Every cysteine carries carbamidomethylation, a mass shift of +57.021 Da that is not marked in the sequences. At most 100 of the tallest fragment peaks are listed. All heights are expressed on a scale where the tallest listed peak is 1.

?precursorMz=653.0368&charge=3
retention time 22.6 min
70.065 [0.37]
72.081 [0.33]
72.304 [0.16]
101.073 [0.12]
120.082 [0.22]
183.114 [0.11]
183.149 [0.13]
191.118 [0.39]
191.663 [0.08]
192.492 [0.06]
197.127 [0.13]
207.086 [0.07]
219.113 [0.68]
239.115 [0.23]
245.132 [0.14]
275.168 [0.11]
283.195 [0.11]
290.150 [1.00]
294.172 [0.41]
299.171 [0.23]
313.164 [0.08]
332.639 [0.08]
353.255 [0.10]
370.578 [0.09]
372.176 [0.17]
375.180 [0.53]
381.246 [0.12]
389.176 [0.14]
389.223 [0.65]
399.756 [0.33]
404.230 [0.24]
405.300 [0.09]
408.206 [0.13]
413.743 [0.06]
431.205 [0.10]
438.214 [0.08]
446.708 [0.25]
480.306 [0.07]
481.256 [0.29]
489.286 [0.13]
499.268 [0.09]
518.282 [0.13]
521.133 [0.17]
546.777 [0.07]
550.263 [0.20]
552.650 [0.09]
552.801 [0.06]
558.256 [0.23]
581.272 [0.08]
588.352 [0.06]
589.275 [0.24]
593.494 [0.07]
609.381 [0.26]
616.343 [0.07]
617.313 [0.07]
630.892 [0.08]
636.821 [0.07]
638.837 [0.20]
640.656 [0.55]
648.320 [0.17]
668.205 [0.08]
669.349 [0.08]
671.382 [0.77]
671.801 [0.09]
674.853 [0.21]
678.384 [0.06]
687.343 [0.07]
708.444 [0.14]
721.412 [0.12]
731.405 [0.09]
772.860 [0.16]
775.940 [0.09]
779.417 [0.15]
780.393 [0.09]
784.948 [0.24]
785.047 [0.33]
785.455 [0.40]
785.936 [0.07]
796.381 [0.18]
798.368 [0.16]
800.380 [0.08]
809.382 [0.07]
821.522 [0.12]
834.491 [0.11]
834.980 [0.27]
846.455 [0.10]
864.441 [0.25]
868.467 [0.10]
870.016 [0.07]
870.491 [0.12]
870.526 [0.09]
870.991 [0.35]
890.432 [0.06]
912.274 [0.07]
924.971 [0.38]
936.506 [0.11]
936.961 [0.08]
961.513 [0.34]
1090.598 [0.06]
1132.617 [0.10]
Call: FAAVQVPIAVPADQKFQK
Probability correct: 90%
Theoretical neutral mass: 1956.0833 Da
Precursor mass error: +2.7 ppm
Matched intensity: 39%
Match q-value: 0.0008
From protein: Calcium binding tyrosine phosphorylation regulated (CABYR, F7ATI8)
Residues: 195-212
Protein's organism: Equus caballus
Measured neutral mass: 1956.089 Da
Stretches of unproven order: F1-A2, Q5-V6, P7-V10, A12-D13, Q14-F16, Q17-K18
Fragment matches: 290.150 -> b3 | 671.382 -> y12++ | 219.113 -> b2 | 389.223 -> b4 | 785.455 -> y14++ M+1 | 191.118 -> a2 | 70.065 -> Imm-P | 961.513 -> y8 | 72.081 -> Imm-V | 481.256 -> y8++ | 864.441 -> y7 | 784.948 -> y14++ | 404.230 -> y3-H2O | 299.171 -> int(AVQ) | 120.082 -> Imm-F | 275.168 -> y2 | 834.491 -> y15++ | 846.455 -> y7-H2O | 499.268 -> b5-H2O | 775.940 -> y14-H2O++ | 687.343 -> int(PADQKF) | 616.343 -> b6 | 588.352 -> a6 | 678.384 -> y5

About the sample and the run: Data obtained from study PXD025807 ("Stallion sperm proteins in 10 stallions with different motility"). The sample originates from Equus caballus. Sample details: material: spermatozoa; method: reversed-phase UHPLC, positive ESI, Q-TOF, auto MS/MS, label-free. Digestion: trypsin. Fragment ions were generated by CID.